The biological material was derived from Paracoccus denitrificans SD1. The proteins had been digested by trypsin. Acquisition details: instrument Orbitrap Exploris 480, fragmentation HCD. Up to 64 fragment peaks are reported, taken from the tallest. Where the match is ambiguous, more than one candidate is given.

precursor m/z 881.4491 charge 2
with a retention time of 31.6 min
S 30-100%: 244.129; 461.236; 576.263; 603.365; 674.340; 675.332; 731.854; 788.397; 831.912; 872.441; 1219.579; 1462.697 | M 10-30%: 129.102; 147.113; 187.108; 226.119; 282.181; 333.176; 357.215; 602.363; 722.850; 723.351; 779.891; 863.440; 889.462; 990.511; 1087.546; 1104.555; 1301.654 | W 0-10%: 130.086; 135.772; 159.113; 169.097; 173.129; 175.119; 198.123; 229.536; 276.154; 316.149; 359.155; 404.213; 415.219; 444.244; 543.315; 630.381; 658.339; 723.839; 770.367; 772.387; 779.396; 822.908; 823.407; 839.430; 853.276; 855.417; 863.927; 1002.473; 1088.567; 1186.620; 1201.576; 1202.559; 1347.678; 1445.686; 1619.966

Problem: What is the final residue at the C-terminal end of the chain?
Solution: K = lysine.

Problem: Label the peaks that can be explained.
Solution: 147.113 [y1] | 276.154 [y2] | 333.176 [y3] | 404.213 [y4] | 461.236 [y5] | 576.263 [y6] | 675.332 [y7] | 889.462 [y9] | 990.511 [y10] | 1104.555 [y11] | 1219.579 [y12] | 1347.678 [y13] | 674.340 [y13²⁺] | 1462.697 [y14] | 731.854 [y14²⁺] | 788.397 [y15²⁺] | 831.912 [y16²⁺] | 187.108 [b2] | 415.219 [b4] | 543.315 [b5] | 658.339 [b6] | 772.387 [b7] | 1186.620 [b11] | 1301.654 [b12] | 129.102 [y1-H2O] | 130.086 [y1-NH3] | 316.149 [y3-NH3] | 1201.576 [y12-H2O] | 1202.559 [y12-NH3] | 1445.686 [y14-NH3] | 722.850 [y14-H2O²⁺] | 779.396 [y15-H2O²⁺] | 779.891 [y15-NH3²⁺] | 822.908 [y16-H2O²⁺] | 823.407 [y16-NH3²⁺] | 169.097 [b2-H2O] | 282.181 [b3-H2O] | 855.417 [b8-H2O] | 159.113 [a2] | 872.441 [prec-H2O²⁺] | 244.129 [int(N[+0.9840]K)] | 357.215 [int(IN[+0.9840]K)] | 359.155 [int(N[+0.9840]KD)] | 444.244 [int(SIN[+0.9840]K)] | 723.351 [y14-H2O²⁺ iso1]

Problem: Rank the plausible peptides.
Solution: VSIN[+0.9840]KDNTTIVDGAGEK
Estimated confidence: near certain

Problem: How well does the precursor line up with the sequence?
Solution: The computed m/z is 881.4469; the error is therefore +2.5 ppm.

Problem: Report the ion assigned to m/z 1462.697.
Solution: For m/z 1462.697, the assignment is y14: the last 14 residues (NKDNTTIVDGAGEK), charge 1+.